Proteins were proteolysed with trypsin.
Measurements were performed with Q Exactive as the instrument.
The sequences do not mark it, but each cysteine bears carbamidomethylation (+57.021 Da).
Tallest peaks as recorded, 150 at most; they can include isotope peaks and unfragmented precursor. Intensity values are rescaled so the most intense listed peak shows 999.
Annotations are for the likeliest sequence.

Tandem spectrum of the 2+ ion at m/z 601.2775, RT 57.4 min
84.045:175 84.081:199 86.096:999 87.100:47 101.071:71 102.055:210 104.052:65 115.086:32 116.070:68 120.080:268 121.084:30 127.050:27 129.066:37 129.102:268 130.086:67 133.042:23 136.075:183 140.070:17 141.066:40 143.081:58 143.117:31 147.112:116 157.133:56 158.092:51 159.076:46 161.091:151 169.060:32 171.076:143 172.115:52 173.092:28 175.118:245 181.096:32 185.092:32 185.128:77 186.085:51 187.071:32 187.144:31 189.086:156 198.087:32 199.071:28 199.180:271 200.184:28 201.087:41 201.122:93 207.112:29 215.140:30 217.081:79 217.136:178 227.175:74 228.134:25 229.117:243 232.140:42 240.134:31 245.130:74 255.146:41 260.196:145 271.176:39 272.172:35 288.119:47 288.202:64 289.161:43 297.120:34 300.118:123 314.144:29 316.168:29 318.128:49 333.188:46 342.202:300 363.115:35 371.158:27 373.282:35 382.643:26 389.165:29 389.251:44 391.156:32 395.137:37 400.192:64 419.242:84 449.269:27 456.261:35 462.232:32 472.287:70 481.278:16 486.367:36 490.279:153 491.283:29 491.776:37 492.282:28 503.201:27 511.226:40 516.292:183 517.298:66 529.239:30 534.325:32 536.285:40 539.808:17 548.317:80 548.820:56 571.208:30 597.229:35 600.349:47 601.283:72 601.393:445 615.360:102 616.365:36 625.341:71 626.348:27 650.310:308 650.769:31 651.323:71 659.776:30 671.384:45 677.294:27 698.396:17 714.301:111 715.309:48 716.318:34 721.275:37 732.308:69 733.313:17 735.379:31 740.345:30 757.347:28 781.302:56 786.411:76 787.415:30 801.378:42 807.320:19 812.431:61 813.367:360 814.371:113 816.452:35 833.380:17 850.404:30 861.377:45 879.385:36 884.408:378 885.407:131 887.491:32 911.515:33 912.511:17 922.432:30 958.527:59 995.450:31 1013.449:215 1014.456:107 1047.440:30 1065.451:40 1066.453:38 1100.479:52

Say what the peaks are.
84.045 is E-H2O immonium, 86.096 is L/I immonium, 87.100 is L/I immonium isotope, 102.055 is E immonium, 104.052 is M immonium, 133.042 is C(cam) immonium, 136.075 is Y immonium, 158.092 is y1-NH3, 161.091 is a2, 171.076 is b2-H2O, 175.118 is y1, 189.086 is b2, 271.176 is y2-NH3, 288.119 is int SEA, 288.202 is y2, 300.118 is b3-H2O, 316.168 is int AMI, 318.128 is b3, 363.115 is int CAM, 371.158 is b4-H2O, 389.165 is b4, 395.137 is int AYC, 419.242 is y3, 490.279 is y4, 491.283 is y4 isotope, 650.310 is y5, 813.367 is y6, 814.371 is y6 isotope, 884.408 is y7, 885.407 is y7 isotope, 1013.449 is y8, 1014.456 is y8 isotope, 1100.479 is y9

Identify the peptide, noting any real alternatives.
TSEAYCAMIR, probability 0.90

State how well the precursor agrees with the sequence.
The theoretical value, m/z 601.2706, yields a relative error of +11.4 ppm.

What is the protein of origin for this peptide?
Small ribosomal subunit protein mS39 (MEDL_55204, A0A8S3UPG8), residues 201 to 210.

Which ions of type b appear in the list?
b2, b3 and b4.

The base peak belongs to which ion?
The peak at m/z 86.096 comes from L/I immonium, that is, the immonium ion of leucine or isoleucine.